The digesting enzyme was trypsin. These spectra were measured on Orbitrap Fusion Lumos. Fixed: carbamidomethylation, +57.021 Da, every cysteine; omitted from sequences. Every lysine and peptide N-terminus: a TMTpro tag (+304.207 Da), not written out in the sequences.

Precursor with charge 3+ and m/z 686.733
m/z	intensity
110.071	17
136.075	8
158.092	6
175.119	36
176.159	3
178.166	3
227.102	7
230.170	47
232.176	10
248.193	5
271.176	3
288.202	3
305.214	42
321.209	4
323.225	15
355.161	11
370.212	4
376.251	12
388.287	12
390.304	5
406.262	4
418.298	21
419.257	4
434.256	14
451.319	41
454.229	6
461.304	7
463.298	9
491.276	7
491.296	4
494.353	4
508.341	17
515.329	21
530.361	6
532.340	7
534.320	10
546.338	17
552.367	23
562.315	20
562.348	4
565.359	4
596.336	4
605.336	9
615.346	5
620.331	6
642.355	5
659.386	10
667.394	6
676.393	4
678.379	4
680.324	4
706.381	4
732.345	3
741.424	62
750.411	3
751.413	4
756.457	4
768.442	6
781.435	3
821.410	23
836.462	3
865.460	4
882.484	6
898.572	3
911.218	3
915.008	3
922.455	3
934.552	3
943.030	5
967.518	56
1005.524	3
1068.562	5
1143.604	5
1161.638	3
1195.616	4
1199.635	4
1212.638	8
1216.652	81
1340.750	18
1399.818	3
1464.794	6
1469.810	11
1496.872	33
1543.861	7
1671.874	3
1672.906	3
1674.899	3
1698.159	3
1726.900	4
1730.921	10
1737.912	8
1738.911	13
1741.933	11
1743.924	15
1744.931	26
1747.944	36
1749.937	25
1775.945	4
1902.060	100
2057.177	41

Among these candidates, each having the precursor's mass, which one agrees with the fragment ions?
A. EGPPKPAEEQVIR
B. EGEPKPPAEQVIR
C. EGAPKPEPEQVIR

Result: C, EGAPKPEPEQVIR. Count of matched b and y ions: 7 for A, 8 for B and 14 for C.

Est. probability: 0.99
Fragment assignments:
ion	m/z
y1-NH3	158.092
y1	175.119
y2-NH3	271.176
y2	288.202
intact tag	305.214
int. PEQ	355.161
a1	406.262
b1	434.256
int. PEQV	454.229
b2	491.276
y4	515.329
a3	534.320
b5(2+)	546.338
b3	562.315
b7(2+)	659.386
int. PEPEQV	680.324
y6	741.424
int. PKPE	756.457
b10(2+)	836.462
y8	967.518
y9	1399.818
y10	1496.872
b9	1543.861